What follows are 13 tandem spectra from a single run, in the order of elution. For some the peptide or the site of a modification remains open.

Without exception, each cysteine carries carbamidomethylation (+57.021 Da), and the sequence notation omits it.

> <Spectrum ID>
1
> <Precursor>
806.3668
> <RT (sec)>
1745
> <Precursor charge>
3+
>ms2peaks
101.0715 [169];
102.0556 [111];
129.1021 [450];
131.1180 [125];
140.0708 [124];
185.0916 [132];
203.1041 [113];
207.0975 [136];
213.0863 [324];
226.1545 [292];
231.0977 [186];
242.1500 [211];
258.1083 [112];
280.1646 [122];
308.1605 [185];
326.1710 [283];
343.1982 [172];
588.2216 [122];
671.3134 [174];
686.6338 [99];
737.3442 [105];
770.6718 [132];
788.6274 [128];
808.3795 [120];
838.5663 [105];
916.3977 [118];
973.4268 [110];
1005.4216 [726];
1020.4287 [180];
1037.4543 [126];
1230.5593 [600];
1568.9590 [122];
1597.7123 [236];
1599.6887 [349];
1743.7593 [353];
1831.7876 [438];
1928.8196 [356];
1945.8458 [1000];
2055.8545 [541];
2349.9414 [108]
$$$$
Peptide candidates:
1) ETLQNSEQEQPKPNTGKDCVD (highly likely, 90%)
Share of listed intensity explained: 68%
Fragment matches:
- 1005.4216: y9
- 1230.5593: y11
- 808.3795: y14 2+
- 1831.7876: y16
- 916.3977: y16 2+
- 1945.8458: y17
- 973.4268: y17 2+
- 1037.4543: y18 2+
- 231.0977: b2
- 671.3134: y12-NH3 2+
- 1597.7123: y14-H2O
- 1928.8196: y17-NH3
- 2055.8545: y18-H2O
- 213.0863: b2-H2O
- 326.1710: b3-H2O
- 102.0556: a1
- 203.1041: a2
- 226.1545: int PK
- 242.1500: int LQ
- 258.1083: int EQ
- 343.1982: int TLQ
- 101.0715: immonium Q

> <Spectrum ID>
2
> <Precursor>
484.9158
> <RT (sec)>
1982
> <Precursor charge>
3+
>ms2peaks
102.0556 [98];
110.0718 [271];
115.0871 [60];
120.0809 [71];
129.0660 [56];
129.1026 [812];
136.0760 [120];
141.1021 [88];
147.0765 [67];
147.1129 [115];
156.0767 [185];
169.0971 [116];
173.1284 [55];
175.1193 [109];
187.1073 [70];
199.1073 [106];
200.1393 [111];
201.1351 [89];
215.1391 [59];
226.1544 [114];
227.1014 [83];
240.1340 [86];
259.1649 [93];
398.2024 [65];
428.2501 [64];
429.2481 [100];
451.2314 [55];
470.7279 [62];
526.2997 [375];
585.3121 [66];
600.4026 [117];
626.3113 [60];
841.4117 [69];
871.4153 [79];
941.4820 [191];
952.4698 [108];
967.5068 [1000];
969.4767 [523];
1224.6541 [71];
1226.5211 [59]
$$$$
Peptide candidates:
1) KVEAPEDSAPPGQK (highly likely, 90%)
Share of listed intensity explained: 26%
Fragment matches:
- 147.1129: y1
- 429.2481: y4
- 526.2997: y5
- 428.2501: b4
- 129.1026: y1-H2O
- 102.0556: immonium E

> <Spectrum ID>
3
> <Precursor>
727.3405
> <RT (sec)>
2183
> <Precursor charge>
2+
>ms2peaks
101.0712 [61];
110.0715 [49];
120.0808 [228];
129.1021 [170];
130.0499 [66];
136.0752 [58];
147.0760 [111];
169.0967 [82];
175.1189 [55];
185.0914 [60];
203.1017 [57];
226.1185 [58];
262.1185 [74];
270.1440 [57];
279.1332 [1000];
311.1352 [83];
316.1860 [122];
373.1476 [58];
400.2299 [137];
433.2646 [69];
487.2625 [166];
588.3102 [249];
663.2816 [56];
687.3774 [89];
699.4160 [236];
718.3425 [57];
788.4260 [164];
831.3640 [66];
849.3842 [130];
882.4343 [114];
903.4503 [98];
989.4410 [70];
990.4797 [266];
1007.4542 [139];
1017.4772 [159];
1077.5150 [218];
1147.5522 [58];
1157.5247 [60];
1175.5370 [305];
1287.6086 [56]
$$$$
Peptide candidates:
1) ASPAPSHNSGTPAPY (about even, 60%)
Fragment matches:
- 279.1332: y2
- 849.3842: b9
- 1007.4542: b11
- 1175.5370: b13
- 831.3640: b9-H2O
- 989.4410: b11-H2O
- 1157.5247: b13-H2O
- 1147.5522: a13
- 718.3425: p-H2O 2+
- 270.1440: int TPA
- 110.0715: immonium H
- 136.0752: immonium Y

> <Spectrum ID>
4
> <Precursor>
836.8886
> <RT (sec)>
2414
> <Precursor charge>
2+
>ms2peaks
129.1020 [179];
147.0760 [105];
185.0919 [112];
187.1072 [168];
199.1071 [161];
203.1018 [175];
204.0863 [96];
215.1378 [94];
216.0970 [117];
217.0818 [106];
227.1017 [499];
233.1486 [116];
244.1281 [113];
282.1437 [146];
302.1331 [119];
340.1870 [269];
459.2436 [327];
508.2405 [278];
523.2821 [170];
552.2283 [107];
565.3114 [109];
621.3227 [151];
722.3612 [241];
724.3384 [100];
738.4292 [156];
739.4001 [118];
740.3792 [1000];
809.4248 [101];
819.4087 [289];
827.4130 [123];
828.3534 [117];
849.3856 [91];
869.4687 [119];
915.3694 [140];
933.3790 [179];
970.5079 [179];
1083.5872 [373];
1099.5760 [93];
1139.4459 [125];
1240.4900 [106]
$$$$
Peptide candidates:
1) TDGQQTSQSPPSPELT (highly likely, 90%)
Share of listed intensity explained: 40%
Fragment matches:
- 233.1486: y2
- 459.2436: y4
- 740.3792: y7
- 827.4130: y8
- 217.0818: b2
- 933.3790: b9
- 215.1378: y2-H2O
- 915.3694: b9-H2O
- 282.1437: int SPP
- 340.1870: int PEL
- 508.2405: int PPSPE
- 621.3227: int PPSPEL

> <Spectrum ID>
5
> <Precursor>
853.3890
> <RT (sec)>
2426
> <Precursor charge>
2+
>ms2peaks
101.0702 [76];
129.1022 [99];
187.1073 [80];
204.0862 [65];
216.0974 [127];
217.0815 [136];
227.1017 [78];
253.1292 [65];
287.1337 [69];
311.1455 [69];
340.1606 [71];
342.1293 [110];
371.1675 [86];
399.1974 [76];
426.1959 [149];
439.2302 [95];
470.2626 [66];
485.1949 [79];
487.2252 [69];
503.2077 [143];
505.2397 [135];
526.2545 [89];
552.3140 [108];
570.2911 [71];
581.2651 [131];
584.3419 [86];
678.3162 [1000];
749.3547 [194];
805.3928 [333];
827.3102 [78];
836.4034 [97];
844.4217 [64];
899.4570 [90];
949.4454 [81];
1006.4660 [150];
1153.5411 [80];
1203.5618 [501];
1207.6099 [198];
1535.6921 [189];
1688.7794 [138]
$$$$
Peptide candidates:
1) SESQAPEDIAPPGSSPH (highly likely, 90%)
Share of listed intensity explained: 55%
Fragment matches:
- 253.1292: y2
- 340.1606: y3
- 581.2651: y6
- 678.3162: y7
- 749.3547: y8
- 1203.5618: y12
- 217.0815: b2
- 503.2077: b5
- 844.4217: y9-H2O
- 485.1949: b5-H2O
- 827.3102: b8-NH3
- 216.0974: int SQ
- 227.1017: int PE
- 287.1337: int SQA
- 342.1293: int PED
- 426.1959: int QAPE
- 101.0702: immonium Q

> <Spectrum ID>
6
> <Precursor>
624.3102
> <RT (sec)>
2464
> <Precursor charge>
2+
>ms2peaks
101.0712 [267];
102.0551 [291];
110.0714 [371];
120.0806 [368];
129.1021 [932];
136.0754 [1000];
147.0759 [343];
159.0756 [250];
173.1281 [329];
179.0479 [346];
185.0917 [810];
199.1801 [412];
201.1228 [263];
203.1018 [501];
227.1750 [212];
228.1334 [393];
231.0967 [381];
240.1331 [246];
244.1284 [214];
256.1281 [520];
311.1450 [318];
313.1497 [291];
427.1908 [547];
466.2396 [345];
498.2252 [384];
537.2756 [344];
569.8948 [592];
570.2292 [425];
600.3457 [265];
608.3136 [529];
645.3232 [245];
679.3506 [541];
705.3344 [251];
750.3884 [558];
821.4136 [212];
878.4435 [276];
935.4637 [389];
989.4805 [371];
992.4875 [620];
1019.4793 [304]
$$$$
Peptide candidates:
1) [Acetyl]-AAAGGGAAAAAGRAY (almost certain, 99%)
Share of listed intensity explained: 46%
Fragment matches:
- 466.2396: y4
- 537.2756: y5
- 608.3136: y6
- 679.3506: y7
- 750.3884: y8
- 878.4435: y10
- 935.4637: y11
- 992.4875: y12
- 185.0917: b2
- 256.1281: b3
- 313.1497: b4
- 427.1908: b6
- 498.2252: b7
- 228.1334: a3
- 136.0754: immonium Y

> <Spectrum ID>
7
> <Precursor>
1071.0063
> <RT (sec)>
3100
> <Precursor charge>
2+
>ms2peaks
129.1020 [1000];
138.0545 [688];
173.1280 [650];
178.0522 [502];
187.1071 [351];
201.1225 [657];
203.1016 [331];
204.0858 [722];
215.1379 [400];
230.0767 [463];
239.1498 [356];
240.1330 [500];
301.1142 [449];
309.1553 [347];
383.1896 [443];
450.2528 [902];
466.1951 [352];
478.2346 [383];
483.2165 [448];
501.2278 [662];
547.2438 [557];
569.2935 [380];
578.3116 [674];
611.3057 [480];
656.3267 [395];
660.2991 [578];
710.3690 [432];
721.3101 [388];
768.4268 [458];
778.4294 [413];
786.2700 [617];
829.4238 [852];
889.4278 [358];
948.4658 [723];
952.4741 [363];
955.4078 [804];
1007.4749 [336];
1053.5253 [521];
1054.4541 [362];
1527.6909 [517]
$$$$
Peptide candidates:
1) SLNDALDSSNSMQTVQKTTT (highly likely, 90%)
Share of listed intensity explained: 27%
Fragment matches:
- 450.2528: y4
- 578.3116: y5
- 778.4294: y7
- 1527.6909: y14
- 201.1225: b2
- 501.2278: b5
- 203.1016: y2-H2O
- 483.2165: b5-H2O
- 173.1280: a2
- 301.1142: int NDA

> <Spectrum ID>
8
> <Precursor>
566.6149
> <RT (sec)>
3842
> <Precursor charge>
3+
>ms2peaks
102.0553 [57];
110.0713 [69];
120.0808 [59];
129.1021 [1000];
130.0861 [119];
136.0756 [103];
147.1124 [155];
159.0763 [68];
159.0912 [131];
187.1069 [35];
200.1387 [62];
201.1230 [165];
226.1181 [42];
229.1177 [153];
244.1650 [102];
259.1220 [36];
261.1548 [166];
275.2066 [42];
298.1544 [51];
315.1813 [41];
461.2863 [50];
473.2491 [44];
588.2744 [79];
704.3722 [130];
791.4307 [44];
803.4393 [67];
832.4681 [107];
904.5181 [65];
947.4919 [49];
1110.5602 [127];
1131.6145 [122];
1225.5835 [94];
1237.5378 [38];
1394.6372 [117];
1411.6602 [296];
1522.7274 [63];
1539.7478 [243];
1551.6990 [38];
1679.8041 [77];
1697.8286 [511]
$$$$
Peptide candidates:
1) SAKWDYDKNEWKK (almost certain, 99%)
Share of listed intensity explained: 74%
Fragment matches:
- 147.1124: y1
- 275.2066: y2
- 461.2863: y3
- 704.3722: y5
- 832.4681: y6
- 947.4919: y7
- 1110.5602: y8
- 1225.5835: y9
- 1411.6602: y10
- 1539.7478: y11
- 159.0763: b2
- 473.2491: b4
- 588.2744: b5
- 1237.5378: b10
- 129.1021: y1-H2O
- 130.0861: y1-NH3
- 1394.6372: y10-NH3
- 1522.7274: y11-NH3
- 1697.8286: p
- 200.1387: int AK
- 315.1813: int KW
- 102.0553: immonium E
- 136.0756: immonium Y
- 159.0912: immonium W

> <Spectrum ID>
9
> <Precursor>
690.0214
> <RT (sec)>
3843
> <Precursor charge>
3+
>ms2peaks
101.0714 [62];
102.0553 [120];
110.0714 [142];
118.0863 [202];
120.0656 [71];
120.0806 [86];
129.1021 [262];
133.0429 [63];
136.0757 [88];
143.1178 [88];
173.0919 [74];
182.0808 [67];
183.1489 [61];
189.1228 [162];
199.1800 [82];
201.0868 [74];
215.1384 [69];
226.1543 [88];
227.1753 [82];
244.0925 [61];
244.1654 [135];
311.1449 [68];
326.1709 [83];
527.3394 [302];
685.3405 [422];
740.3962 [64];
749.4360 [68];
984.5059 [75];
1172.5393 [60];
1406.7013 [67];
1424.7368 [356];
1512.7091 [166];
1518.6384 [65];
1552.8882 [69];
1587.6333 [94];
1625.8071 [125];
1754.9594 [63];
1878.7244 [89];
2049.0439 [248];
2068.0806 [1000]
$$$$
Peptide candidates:
1) RHLYDPKLGTDQPLDQAT (about even, 60%)
Fragment matches:
- 120.0656: y1
- 685.3405: b5
- 1424.7368: b12
- 102.0553: y1-H2O
- 173.0919: y2-H2O
- 1406.7013: b12-H2O
- 326.1709: int PLD
- 101.0714: immonium Q
- 110.0714: immonium H
- 136.0757: immonium Y

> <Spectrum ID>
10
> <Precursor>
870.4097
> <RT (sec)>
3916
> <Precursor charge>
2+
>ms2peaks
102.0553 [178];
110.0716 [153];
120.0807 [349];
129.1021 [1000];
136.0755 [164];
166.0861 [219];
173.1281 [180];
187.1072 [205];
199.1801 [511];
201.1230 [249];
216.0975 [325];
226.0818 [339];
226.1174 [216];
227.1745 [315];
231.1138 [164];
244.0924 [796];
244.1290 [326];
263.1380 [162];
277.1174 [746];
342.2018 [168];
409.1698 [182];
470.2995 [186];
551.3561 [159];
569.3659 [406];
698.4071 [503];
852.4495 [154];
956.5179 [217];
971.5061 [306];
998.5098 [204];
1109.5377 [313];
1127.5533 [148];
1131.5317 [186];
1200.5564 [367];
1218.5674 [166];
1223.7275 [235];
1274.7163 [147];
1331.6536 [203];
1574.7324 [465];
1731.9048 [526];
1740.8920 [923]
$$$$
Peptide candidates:
1) ILDKVEGDTCSLNEF (almost certain, 99%)
Share of listed intensity explained: 63%
Fragment matches:
- 166.0861: y1
- 409.1698: y3
- 227.1745: b2
- 342.2018: b3
- 470.2995: b4
- 569.3659: b5
- 698.4071: b6
- 971.5061: b9
- 1131.5317: b10
- 1218.5674: b11
- 1331.6536: b12
- 1574.7324: b14
- 277.1174: y2-H2O
- 551.3561: b5-H2O
- 852.4495: b8-H2O
- 1200.5564: b11-H2O
- 199.1801: a2
- 173.1281: int SL-CO
- 201.1230: int SL
- 216.0975: int NE-CO
- 226.0818: int NE-H2O
- 244.0924: int NE
- 244.1290: int DK
- 102.0553: immonium E
- 120.0807: immonium F

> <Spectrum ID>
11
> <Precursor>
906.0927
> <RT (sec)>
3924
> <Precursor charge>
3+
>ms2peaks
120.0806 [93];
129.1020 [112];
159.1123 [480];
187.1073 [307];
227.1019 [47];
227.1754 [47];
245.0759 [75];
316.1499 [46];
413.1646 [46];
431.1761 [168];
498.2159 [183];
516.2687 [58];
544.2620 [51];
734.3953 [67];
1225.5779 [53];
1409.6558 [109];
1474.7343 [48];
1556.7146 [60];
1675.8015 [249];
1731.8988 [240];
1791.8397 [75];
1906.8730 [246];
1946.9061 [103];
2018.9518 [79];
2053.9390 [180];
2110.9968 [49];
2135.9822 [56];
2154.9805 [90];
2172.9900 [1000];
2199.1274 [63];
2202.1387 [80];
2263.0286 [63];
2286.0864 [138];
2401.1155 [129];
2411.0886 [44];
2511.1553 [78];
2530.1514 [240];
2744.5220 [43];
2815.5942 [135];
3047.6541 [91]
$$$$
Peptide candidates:
1) SVEDLPEGVDPSRKEEHLSTEDFT (highly likely, 90%)
Share of listed intensity explained: 63%
Fragment matches:
- 1675.8015: y14
- 1946.9061: y17
- 2172.9900: y19
- 2286.0864: y20
- 2401.1155: y21
- 2530.1514: y22
- 187.1073: b2
- 316.1499: b3
- 431.1761: b4
- 544.2620: b5
- 2154.9805: y19-H2O
- 413.1646: b4-H2O
- 159.1123: a2
- 516.2687: a5
- 227.1019: int PE
- 245.0759: int ED
- 498.2159: int PEGVD
- 120.0806: immonium F

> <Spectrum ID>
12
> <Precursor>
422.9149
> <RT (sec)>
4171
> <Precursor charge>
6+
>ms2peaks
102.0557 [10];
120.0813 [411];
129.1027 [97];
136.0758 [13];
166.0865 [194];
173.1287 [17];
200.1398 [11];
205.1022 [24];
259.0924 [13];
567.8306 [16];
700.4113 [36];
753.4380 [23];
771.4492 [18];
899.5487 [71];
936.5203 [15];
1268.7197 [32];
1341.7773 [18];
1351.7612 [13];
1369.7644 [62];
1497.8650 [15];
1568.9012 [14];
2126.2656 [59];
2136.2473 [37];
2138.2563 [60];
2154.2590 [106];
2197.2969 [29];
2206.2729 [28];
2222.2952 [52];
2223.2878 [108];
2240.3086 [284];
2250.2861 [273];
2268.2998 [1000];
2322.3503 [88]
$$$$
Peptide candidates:
1) [Acetyl]-SSKRAKAKTTKKRPQRATSNVF (highly likely, 90%)
Share of listed intensity explained: 78%
Fragment matches:
- 166.0865: y1
- 700.4113: b6
- 771.4492: b7
- 899.5487: b8
- 2154.2590: b19
- 2268.2998: b20
- 753.4380: b7-H2O
- 2136.2473: b19-H2O
- 2250.2861: b20-H2O
- 102.0557: a1
- 2126.2656: a19
- 2240.3086: a20
- 200.1398: int AK
- 120.0813: immonium F

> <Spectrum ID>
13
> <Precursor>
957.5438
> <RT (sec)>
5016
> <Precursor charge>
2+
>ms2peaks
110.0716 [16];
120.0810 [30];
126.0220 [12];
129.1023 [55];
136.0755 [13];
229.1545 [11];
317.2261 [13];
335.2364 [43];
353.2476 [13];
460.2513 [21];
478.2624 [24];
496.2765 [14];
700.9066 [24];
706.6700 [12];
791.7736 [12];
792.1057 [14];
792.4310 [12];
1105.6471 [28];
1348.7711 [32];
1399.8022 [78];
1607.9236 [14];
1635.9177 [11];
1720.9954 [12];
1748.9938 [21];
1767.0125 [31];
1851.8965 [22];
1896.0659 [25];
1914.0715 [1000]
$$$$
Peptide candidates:
1) [Acetyl]-AAARASLGRILPESSILF (about even, 60%)
Fragment matches:
- 1348.7711: b13
- 1635.9177: b16
- 1748.9938: b17
- 1105.6471: b11-NH3
- 1607.9236: a16
- 1914.0715: p
- 120.0810: immonium F

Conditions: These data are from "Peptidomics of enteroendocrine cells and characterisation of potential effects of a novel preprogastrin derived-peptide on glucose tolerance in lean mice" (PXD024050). Organism: Mus musculus. Prep note: protease digestion skipped. These spectra were measured on Q Exactive.